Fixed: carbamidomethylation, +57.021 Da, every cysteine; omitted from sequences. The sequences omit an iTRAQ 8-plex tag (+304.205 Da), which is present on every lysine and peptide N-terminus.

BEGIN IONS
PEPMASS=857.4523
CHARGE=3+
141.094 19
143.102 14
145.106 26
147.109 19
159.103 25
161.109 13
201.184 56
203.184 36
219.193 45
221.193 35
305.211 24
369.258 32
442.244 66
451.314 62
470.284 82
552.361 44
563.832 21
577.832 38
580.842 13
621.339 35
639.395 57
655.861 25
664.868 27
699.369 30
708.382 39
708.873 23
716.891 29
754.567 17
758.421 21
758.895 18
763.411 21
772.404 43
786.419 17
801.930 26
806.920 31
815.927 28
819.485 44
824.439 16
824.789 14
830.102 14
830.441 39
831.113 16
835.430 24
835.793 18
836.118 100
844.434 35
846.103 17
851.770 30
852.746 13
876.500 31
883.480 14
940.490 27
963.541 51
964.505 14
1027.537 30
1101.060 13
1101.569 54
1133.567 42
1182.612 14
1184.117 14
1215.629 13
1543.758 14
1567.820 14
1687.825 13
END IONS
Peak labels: 451.314 [y1+], 552.361 [y2+], 639.395 [y3+], 786.419 [y4+], 883.480 [y5+], 442.244 [y5++], 940.490 [y6+], 1027.537 [y7+], 369.258 [b1++], 470.284 [b3++], 577.832 [b5++], 621.339 [b6++], 664.868 [b7++], 708.382 [b8++], 772.404 [b9++], 815.927 [b10++], 844.434 [b11++], 819.485 [y5-CH4SO+], 876.500 [y6-CH4SO+], 963.541 [y7-CH4SO+], 655.861 [b7-H2O++], 699.369 [b8-H2O++], 763.411 [b9-H2O++], 806.920 [b10-H2O++], 835.430 [b11-H2O++], 836.118 [precursor-CH4SO+++], 851.770 [precursor-NH3+++], 305.211 [whole tag]
Interpretation: KSDSQSSSQSGPM[+15.9949]STK, 99%
Elemental formula: C84[13C]21H180N29[15N]3O39S | Monoisotopic mass: 2569.3422 Da | From protein: Uncharacterized protein (PTTT1_LOCUS37588, A0A8J9X4X0) | Residues: 15-30 | Taxon: Phaeodactylum tricornutum | Order not fixed by the main ion series: S2-D3, S4-Q5

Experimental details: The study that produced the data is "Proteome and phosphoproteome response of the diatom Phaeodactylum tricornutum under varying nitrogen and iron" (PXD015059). The sample comes from Phaeodactylum tricornutum. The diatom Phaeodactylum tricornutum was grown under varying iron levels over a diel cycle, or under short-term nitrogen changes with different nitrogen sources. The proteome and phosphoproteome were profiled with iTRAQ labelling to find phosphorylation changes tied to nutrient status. The sample: material: cells. Proteolytic enzyme: trypsin. Instrument | LTQ Orbitrap Velos.